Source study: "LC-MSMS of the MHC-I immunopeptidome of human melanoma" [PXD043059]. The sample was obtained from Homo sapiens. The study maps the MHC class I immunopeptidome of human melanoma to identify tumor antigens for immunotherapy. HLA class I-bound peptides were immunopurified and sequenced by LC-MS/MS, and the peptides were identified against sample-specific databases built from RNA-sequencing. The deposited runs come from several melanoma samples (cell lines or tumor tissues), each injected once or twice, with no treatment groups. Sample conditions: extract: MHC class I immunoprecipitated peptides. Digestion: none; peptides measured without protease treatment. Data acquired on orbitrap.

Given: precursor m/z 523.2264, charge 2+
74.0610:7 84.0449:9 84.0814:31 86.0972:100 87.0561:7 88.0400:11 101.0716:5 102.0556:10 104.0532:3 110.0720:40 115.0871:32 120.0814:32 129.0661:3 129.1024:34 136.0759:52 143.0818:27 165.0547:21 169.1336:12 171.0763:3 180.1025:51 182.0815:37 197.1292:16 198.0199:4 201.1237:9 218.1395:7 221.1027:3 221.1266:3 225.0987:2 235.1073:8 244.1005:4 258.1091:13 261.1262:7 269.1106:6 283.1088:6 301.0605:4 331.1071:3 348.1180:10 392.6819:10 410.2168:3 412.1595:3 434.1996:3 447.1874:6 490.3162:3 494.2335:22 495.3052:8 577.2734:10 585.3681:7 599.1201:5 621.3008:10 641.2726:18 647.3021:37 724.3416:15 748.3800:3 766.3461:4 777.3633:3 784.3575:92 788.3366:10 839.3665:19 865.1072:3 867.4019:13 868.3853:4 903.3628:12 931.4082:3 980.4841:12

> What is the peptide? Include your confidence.
AADFM(+15.99)GRDF
Confidence in the match: secure

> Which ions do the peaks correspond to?
494.2335 -> y4; 641.2726 -> y5; 788.3366 -> y6; 903.3628 -> y7; 143.0818 -> b2; 258.1091 -> b3; 577.2734 -> y5-64; 724.3416 -> y6-64; 839.3665 -> y7-64; 115.0871 -> a2; 88.0400 -> Imm-D; 104.0532 -> Imm-M; 120.0814 -> Imm-F

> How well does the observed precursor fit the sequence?
We calculate m/z 523.2240, so the error is +4.6 ppm.